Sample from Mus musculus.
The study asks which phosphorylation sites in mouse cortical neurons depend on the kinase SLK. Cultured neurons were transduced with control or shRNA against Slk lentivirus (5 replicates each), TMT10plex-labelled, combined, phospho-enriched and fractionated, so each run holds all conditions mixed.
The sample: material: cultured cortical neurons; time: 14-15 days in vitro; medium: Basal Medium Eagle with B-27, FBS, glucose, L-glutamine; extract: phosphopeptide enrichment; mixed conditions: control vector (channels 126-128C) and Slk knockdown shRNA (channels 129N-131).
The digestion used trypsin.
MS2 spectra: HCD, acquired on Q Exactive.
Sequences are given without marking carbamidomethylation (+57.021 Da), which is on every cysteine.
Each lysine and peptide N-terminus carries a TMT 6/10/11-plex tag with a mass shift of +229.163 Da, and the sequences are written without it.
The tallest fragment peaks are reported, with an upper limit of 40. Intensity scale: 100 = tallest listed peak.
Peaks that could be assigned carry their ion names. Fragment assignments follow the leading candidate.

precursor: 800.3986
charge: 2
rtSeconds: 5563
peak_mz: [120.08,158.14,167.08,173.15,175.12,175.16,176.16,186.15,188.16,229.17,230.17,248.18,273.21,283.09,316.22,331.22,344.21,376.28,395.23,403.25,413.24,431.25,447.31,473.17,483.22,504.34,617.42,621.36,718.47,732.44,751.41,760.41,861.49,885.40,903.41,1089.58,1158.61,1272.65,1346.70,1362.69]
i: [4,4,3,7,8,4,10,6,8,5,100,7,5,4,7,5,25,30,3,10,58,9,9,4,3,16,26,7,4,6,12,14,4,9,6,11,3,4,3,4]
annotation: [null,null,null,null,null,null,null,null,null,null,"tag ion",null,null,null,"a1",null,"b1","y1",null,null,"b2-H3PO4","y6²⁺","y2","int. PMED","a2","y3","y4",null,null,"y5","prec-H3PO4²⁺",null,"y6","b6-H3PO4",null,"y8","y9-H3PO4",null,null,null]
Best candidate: NS(ph)PMEDLGAK
ID confidence: 0.99
Modifications: phosphorylation on S2
Matched intensity: 71%
Backbone bonds with an ion: 8 of 9
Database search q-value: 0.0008
Source protein: TBC1 domain family member 9B (Tbc1d9b, Q5SVR0)
Residues: 463-472
Protein's organism: Mus musculus
Order not shown by the fragments: P3-M4